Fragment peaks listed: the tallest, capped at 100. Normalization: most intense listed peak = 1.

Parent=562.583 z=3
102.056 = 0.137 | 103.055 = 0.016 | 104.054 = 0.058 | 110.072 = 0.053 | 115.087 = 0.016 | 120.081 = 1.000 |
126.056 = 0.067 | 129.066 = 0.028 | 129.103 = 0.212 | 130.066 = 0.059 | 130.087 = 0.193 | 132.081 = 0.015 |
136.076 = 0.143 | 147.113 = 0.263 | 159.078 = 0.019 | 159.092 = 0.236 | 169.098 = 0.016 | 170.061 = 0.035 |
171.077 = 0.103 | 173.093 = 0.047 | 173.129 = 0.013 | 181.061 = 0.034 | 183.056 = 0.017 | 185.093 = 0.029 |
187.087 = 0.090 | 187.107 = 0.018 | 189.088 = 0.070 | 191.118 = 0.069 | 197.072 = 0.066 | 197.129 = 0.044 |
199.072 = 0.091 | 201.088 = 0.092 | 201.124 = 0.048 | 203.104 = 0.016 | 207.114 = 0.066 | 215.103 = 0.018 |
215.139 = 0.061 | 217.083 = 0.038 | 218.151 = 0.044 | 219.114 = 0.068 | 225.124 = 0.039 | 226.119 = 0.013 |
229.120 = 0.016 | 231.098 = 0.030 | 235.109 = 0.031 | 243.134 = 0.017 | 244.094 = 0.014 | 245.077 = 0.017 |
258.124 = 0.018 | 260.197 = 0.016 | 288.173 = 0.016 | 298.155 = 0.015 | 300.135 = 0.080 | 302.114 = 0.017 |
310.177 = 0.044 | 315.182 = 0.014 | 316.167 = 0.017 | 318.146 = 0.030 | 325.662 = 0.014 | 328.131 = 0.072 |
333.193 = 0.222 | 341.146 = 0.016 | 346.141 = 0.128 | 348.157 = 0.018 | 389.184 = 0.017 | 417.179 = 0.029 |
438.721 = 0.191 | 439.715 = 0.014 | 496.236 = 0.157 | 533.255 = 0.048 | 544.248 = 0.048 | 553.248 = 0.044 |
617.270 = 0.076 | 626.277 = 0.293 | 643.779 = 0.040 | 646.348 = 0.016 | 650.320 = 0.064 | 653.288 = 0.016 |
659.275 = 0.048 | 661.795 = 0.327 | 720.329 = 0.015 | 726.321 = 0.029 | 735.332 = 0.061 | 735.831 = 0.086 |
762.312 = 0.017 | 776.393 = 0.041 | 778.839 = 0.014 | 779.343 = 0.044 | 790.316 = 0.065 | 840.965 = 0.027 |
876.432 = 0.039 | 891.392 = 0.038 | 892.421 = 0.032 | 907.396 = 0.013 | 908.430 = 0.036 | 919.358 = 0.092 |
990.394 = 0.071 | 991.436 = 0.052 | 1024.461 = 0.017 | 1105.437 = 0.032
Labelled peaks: 147.113 y1 +K | 333.193 y2 +W | 720.329 y6 | 876.432 y7 +R | 438.721 y7(2+) | 496.236 y8(2+) +N(deam) | 626.277 y10(2+) +EM | 661.795 y11(2+) +A | 735.332 y12(2+) +F | 778.839 y13(2+) +S | 217.083 b2 +ES | 129.103 y1-H2O | 130.087 y1-NH3 | 315.182 y2-H2O | 316.167 y2-NH3 | 617.270 y10-H2O(2+) | 653.288 y11-NH3(2+) | 726.321 y12-H2O(2+) | 199.072 b2-H2O | 346.141 b3-H2O | 417.179 b4-H2O | 102.056 a1 | 189.088 a2 | 173.093 int. AE-CO | 191.118 int. FA-CO | 201.088 int. AE | 207.114 int. SF-CO | 219.114 int. FA | 235.109 int. SF | 244.094 int. NE | 348.157 int. FAE | 104.054 imm M | 120.081 imm F | 159.092 imm W | 735.831 y12(2+) iso1
Sequence: ESFAEMN(deam)RGSNEWK (confidence 99%)
PTMs: deamidation on N7 | Chemical formula: C71H104N20O26S | Calculated monoisotopic mass: 1684.7151 Da | Share of listed intensity explained: 64% | Bond coverage: 9 of 13 | Source protein: Cytochrome c oxidase subunit 4 isoform 1, mitochondrial (COX4I1, P13073) | Protein positions: 88-101 | Protein's organism: Homo sapiens | Residues whose order the peaks leave open: E5-M6, G9-E12

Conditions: Source organism: Homo sapiens. Sample details: method: Q Exactive, LC-MS/MS. Enzymatic digestion was performed using trypsin. Frag. method: HCD.